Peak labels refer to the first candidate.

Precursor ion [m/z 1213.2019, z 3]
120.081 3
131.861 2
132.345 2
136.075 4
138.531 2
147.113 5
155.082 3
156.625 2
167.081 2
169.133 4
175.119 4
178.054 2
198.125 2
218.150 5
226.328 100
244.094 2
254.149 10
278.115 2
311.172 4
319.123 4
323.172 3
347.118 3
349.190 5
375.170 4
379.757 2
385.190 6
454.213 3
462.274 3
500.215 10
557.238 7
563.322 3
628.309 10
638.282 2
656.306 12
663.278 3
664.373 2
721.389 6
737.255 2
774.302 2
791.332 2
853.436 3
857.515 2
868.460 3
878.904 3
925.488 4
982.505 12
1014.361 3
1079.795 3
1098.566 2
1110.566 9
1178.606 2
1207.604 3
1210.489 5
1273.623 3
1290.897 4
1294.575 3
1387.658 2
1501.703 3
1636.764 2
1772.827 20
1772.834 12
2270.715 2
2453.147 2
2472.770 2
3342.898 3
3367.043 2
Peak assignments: 147.113 [y1 +K] | 218.150 [y2 +A] | 349.190 [y3 +M] | 462.274 [y4 +L] | 563.322 [y5 +T] | 664.373 [y6 +T] | 721.389 [y7 +G] | 868.460 [y8 +F] | 925.488 [y9 +G] | 982.505 [y10 +G] | 1110.566 [y11 +Q] | 1273.623 [y12 +Y] | 1387.658 [y13 +N] | 1501.703 [y14 +N] | 1772.827 [y17 +PSS] | 347.118 [b2 +C(cam)W] | 737.255 [b6] | 1014.361 [b8 +YN] | 1210.489 [b10 +PV] | 628.309 [y12-H2O++] | 319.123 [a2] | 254.149 [int(VPG)] | 311.172 [int(NPV)] | 385.190 [int(PGVM)] | 500.215 [int(PGVMD)] | 557.238 [int(PGVMDG)] | 663.278 [int(PSSNNY)] | 120.081 [immonium F] | 136.075 [immonium Y]
Peptide: C(cam)WSSDTYNPVPGVMDGVPSSNNYQGGFGTTLMAK 0.99
Chemical formula: C157H233N41O53S3; Monoisotopic mass: 3636.5960 Da; Error: -3.3 ppm; Cleavages seen: 19 of 33; Protein match: 3-hydroxyisobutyrate dehydrogenase, mitochondrial (Hibadh, P29266); Species: Rattus norvegicus; Neutral mass: 3636.584 Da

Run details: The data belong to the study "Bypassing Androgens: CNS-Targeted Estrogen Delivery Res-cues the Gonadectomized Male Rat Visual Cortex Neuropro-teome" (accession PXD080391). Derived from Rattus norvegicus. Sample details: strain: Brown Norway; material: visual cortex; treatment: orchiectomy. Digestion protease: trypsin. Tandem mass spectra were obtained on Orbitrap Exploris 480.